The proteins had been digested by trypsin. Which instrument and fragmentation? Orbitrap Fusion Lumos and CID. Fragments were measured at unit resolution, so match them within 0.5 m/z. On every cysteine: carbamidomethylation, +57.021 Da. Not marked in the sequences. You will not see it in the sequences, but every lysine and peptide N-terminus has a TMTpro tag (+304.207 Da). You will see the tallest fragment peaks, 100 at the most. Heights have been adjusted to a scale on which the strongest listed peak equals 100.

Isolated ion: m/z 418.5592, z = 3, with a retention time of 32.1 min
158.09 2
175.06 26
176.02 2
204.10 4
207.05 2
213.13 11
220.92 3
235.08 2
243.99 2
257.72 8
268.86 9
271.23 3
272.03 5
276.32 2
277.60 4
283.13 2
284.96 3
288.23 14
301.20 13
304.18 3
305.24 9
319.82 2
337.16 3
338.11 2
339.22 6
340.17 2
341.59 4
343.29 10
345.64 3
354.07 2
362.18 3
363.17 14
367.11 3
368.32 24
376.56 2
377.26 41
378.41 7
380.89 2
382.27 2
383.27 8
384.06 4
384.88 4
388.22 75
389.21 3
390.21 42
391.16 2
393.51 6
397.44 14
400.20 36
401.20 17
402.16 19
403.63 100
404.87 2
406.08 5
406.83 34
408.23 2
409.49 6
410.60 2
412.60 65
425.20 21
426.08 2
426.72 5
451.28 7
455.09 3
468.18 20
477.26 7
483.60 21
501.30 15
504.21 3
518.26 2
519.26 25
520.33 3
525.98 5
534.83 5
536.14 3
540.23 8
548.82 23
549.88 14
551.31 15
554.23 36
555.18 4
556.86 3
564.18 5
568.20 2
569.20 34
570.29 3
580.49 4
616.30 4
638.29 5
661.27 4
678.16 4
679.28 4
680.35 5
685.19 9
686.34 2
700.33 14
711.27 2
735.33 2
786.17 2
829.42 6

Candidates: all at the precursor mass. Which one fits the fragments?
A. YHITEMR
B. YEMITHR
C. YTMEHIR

C, YTMEHIR.

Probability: 99%
Marked peaks: precursor-H2O^3 at 412.60, y4 at 554.23, b2 at 569.20, y1 at 175.06, y3 at 425.20, b5^2 at 483.60, b1 at 468.18, b2-H2O at 551.31, y2 at 288.23, b3 at 700.33, y3^2 at 213.13, y5^2 at 343.29, y5 at 685.19, b4 at 829.42, y4 isotope at 555.18, y4^2 at 277.60, b2 isotope at 570.29, y3 isotope at 426.08, y5 isotope at 686.34